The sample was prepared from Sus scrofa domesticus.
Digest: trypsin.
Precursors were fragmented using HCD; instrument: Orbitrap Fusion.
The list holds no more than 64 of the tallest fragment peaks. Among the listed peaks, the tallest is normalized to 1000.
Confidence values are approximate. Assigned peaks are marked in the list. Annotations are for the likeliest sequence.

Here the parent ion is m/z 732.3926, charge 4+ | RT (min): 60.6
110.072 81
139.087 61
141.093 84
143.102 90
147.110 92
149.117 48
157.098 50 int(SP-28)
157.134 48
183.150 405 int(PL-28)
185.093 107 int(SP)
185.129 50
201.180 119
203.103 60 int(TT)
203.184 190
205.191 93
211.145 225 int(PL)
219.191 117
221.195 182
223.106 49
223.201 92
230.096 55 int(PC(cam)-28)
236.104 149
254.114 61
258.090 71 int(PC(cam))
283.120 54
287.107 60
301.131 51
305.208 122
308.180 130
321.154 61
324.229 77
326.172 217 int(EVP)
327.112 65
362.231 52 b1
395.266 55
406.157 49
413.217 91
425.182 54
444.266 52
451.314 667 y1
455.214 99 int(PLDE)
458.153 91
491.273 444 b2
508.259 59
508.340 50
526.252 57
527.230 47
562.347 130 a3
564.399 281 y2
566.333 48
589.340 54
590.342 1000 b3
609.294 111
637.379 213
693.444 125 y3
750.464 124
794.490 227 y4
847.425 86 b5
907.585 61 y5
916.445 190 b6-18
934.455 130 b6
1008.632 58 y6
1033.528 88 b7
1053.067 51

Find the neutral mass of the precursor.
Evaluating 4 × (m/z − 1.00728) gives 2925.541 Da.

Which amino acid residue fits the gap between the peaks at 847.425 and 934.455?
That is a gap of 87.030, so it matches serine (S) (residue mass 87.032).

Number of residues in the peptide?
Its length is 22 residues.

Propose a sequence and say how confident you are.
(itraq8)-GEVPC(cam)SVTTASPLDEATLTELK(itraq8)
Confidence in the match: confident